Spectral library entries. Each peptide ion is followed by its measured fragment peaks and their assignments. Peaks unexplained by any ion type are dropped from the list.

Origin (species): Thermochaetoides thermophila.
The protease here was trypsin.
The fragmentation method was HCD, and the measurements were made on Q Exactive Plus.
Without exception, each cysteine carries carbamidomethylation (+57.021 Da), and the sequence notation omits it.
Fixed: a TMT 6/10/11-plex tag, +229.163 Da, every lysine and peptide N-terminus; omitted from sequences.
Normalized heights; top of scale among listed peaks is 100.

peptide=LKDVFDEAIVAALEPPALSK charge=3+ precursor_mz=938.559
120.080:3 (immonium F)
195.112:3 (internal PP)
230.169:11 (cleaved tag)
243.133:2 (internal LE)
372.742:7 (y5²⁺)
376.274:15 (y1)
379.233:3 (internal PPAL)
408.272:6 (b3²⁺)
421.270:34 (y6²⁺)
463.307:11 (y2)
576.390:6 (y3)
588.853:19 (b6²⁺)
647.426:7 (y4)
653.375:20 (b7²⁺)
679.892:3 (b8-H2O²⁺)
688.893:76 (b8²⁺)
744.481:21 (y5)
745.433:76 (b9²⁺)
794.969:59 (b10²⁺)
815.536:4 (b3)
830.488:58 (b11²⁺)
841.532:100 (y6)
866.006:28 (b12²⁺)
952.564:5 (y7-H2O)
970.577:15 (y7)
1083.660:7 (y8)
1154.695:6 (y9)
1176.700:3 (b6)
1225.732:7 (y10)
1305.737:3 (b7)
1306.748:3 (b7 isotope)
1324.802:3 (y11)
1376.771:6 (b8)
1489.858:9 (b9)
1588.924:2 (b10)
Probability: 0.99

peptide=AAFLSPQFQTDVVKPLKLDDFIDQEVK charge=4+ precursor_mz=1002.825
120.080:12 (immonium F)
226.118:13 (internal PQ)
230.170:62 (cleaved tag)
301.207:17 (b1)
372.243:20 (b2)
376.275:38 (y1)
475.343:22 (y2)
519.312:31 (b3)
632.396:46 (b4)
701.415:12 (b5-H2O)
719.428:100 (b5)
732.444:60 (y4)
792.475:9 (y14³⁺)
825.499:9 (y15³⁺)
847.473:31 (y5)
853.513:19 (b17³⁺)
858.521:47 (y16³⁺)
929.552:44 (b19³⁺)
944.539:33 (b7)
960.555:11 (y6)
967.893:67 (b20³⁺)
996.070:50 (b14²⁺)
998.324:22 (precursor-H2O⁴⁺)
998.572:55 (precursor-NH3⁴⁺)
998.823:70 (precursor-NH3⁴⁺ isotope)
1009.581:61 (y13²⁺)
1016.916:13 (b21³⁺)
1022.257:13 (y20³⁺)
1054.610:10 (b22³⁺)
1054.941:22 (b22³⁺ isotope)
1091.609:17 (b8)
1092.952:43 (b23³⁺)
1097.292:31 (y22³⁺)
1107.625:43 (y7)
1126.302:15 (y23³⁺)
1178.649:9 (b25³⁺)
1188.207:24 (y14²⁺)
1213.028:11 (y25³⁺)
1222.651:25 (y8)
1237.735:25 (y15²⁺)
1344.796:10 (y17²⁺)
1395.319:20 (y18²⁺)
1435.736:13 (b11)
1451.331:10 (b20²⁺)
Probability: 0.99

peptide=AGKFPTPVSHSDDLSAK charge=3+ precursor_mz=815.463
110.071:31 (immonium H)
225.098:17 (internal SH)
230.170:67 (cleaved tag)
376.275:39 (y1)
431.780:32 (b4²⁺)
447.311:27 (y2)
530.830:69 (b6²⁺)
534.344:66 (y3)
551.289:22 (y8²⁺)
551.793:23 (y8²⁺ isotope)
594.805:20 (y9²⁺)
628.891:53 (b8²⁺)
647.428:71 (y4)
672.410:54 (b9²⁺)
692.865:35 (y11²⁺)
715.486:24 (b3)
740.937:27 (b10²⁺)
741.438:36 (b10²⁺ isotope)
762.454:55 (y5)
784.454:14 (b11²⁺)
784.954:17 (b11²⁺ isotope)
809.458:46 (precursor-H2O³⁺)
809.792:93 (precursor-NH3³⁺)
841.968:20 (b12²⁺)
842.467:35 (b12²⁺ isotope)
862.554:36 (b4)
877.480:54 (y6)
899.479:54 (b13²⁺)
899.981:72 (b13²⁺ isotope)
947.515:12 (b14-NH3²⁺)
956.021:12 (b14²⁺)
956.518:21 (b14²⁺ isotope)
964.513:100 (y7)
1032.659:14 (a6)
1060.654:32 (b6)
1101.566:25 (y8)
1188.602:39 (y9)
1256.771:22 (b8)
1343.813:15 (b9)
1384.725:25 (y11)
Probability: 0.99

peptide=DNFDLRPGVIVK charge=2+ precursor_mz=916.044
230.169:33 (cleaved tag)
270.192:3 (internal LR)
345.196:12 (b1)
376.274:33 (y1)
459.239:5 (b2)
475.343:13 (y2)
499.337:6 (y7²⁺)
555.880:98 (y8²⁺)
578.313:5 (a3)
588.427:10 (y3)
606.306:6 (b3)
678.876:6 (b10²⁺)
721.334:70 (b4)
728.411:5 (b11²⁺)
735.430:5 (y11-NH3²⁺)
743.949:78 (y11²⁺)
834.418:7 (b5)
841.569:54 (y6)
907.039:19 (precursor-H2O²⁺)
907.533:100 (precursor-NH3²⁺)
973.492:11 (b6-NH3)
980.644:3 (y7-NH3)
990.518:19 (b6)
997.677:4 (y7)
1093.722:5 (y8-NH3)
1110.753:57 (y8)
1225.784:4 (y9)
1427.818:7 (a11)
1455.806:7 (b11)
1486.891:6 (y11)
Probability: 0.99

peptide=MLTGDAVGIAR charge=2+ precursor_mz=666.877
112.087:5 (immonium R-NH3)
158.092:7 (y1-NH3)
171.113:4 (internal AV)
175.119:52 (y1)
229.129:17 (y2-NH3)
230.170:66 (cleaved tag)
246.156:5 (y2)
333.215:19 (a1)
342.213:3 (y3-NH3)
361.210:41 (b1)
399.233:5 (y4-NH3)
416.261:6 (y4)
446.298:7 (a2)
474.294:21 (b2)
515.331:4 (y5)
575.341:12 (b3)
586.366:100 (y6)
632.366:5 (b4)
657.874:19 (precursor-H2O²⁺)
701.400:7 (y7)
747.390:85 (b5)
758.412:17 (y8)
818.427:38 (b6)
859.462:38 (y9)
917.495:21 (b7)
972.546:48 (y10)
974.516:52 (b8)
1059.612:3 (a9)
1087.602:14 (b9)
1158.631:13 (b10)
Probability: 0.99